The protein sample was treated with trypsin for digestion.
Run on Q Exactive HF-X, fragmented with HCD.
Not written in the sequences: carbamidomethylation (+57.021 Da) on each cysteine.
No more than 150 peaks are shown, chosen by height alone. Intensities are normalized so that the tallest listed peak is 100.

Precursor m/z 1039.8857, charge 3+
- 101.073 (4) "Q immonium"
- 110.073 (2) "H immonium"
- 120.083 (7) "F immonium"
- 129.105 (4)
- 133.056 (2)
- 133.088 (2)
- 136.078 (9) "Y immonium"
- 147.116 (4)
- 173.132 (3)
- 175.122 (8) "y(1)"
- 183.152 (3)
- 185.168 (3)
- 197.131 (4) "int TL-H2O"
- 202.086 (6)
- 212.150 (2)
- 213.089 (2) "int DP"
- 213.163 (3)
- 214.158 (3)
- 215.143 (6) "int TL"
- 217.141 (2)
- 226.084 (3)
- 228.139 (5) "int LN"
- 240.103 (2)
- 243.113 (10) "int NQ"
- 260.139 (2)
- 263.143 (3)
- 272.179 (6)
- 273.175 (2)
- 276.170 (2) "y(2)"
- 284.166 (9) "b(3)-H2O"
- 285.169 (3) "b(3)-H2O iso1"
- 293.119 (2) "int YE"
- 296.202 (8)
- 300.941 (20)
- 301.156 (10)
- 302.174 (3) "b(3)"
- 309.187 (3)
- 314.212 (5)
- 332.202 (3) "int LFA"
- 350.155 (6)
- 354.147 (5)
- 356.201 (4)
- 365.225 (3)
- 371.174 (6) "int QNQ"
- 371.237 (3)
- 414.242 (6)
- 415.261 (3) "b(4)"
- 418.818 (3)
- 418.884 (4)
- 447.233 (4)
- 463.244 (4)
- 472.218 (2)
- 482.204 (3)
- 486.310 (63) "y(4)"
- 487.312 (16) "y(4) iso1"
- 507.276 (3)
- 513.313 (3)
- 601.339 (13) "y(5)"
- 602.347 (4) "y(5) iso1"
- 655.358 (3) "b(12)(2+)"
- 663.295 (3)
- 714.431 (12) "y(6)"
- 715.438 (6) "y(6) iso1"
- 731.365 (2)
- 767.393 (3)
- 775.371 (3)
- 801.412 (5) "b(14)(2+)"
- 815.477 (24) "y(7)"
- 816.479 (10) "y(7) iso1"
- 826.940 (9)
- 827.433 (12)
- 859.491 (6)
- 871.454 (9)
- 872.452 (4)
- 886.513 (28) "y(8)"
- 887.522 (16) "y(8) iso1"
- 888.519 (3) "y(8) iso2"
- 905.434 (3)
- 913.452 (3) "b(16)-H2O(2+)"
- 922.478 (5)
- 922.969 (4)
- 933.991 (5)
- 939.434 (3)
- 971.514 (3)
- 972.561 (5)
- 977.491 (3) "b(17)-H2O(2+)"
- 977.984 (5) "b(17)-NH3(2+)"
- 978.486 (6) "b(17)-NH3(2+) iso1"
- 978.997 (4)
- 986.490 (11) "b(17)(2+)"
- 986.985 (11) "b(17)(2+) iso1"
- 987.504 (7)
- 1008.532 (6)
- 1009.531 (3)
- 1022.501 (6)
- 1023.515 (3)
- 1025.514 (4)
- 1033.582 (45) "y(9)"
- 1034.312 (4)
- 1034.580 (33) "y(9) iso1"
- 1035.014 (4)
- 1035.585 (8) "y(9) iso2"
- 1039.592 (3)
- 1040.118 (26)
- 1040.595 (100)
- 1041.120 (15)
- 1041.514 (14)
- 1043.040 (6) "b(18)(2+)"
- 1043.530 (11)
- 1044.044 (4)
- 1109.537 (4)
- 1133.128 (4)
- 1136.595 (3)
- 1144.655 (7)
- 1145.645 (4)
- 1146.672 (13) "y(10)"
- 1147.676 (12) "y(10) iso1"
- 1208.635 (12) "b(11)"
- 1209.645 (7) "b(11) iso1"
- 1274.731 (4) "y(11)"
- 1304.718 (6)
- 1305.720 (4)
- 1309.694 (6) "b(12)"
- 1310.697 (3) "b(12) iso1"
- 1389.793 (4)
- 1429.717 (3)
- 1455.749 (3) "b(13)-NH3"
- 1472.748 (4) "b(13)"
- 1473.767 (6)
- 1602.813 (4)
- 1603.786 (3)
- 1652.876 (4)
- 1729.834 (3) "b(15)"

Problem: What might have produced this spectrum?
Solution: STLLNQLTHAETYEQNQLFATLDPLTR, probability 99%

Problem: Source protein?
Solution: GTPase HflX (hflX, A0AAW9JRV4, Carnobacterium maltaromaticum), residues 212 to 238.

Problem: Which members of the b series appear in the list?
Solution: b3, b4, b11, b12, b13, b14, b15, b17 and b18.

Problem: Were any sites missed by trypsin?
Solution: Missed cleavages: none.

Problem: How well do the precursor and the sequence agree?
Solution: Calc. m/z 1039.8666, error +18.4 ppm.